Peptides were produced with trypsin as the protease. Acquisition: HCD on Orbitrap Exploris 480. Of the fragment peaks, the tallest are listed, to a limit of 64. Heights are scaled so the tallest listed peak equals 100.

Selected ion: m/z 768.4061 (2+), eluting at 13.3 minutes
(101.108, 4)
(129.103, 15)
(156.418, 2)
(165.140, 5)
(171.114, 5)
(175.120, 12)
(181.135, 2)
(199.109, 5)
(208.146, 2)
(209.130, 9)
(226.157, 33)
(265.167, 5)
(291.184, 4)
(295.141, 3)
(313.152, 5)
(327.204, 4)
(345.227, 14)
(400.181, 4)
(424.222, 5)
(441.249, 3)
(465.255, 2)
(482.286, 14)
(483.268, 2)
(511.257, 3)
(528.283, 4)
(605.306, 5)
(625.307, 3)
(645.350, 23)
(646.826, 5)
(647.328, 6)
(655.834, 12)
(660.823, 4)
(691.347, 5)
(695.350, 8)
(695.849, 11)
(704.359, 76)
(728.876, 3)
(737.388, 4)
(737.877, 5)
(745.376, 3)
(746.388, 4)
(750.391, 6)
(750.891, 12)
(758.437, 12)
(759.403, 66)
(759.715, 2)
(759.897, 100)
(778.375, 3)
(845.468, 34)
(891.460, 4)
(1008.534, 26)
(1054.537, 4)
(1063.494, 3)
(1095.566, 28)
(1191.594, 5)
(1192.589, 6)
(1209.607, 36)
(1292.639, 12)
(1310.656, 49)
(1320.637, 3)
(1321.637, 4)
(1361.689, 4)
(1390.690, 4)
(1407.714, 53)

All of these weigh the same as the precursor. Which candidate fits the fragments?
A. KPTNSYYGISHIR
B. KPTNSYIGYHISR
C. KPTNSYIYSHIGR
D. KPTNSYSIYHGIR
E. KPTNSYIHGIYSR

Choice D (KPTNSYSIYHGIR).

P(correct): 99%
Fragment assignments:
  101.108 a1
  171.114 int. GI
  175.120 y1
  199.109 int. PT
  208.146 b2-H2O
  209.130 b2-NH3
  226.157 b2
  295.141 int. PTN-H2O
  313.152 int. PTN
  327.204 b3
  345.227 y3
  424.222 b4-NH3
  441.249 b4
  465.255 y4-NH3
  482.286 y4
  511.257 b5-NH3
  528.283 b5
  605.306 y10^2+
  645.350 y5
  646.826 y11-H2O^2+
  647.328 y11-H2O^2+ isotope
  655.834 y11^2+
  691.347 b6
  695.350 y12-H2O^2+
  695.849 y12-NH3^2+
  704.359 y12^2+
  758.437 y6
  759.403 parent-H2O^2+
  759.897 parent-NH3^2+
  778.375 b7
  845.468 y7
  891.460 b8
  1008.534 y8
  1054.537 b9
  1095.566 y9
  1191.594 b10
  1192.589 y10-NH3
  1209.607 y10
  1292.639 y11-H2O
  1310.656 y11
  1361.689 b12
  1390.690 y12-NH3
  1407.714 y12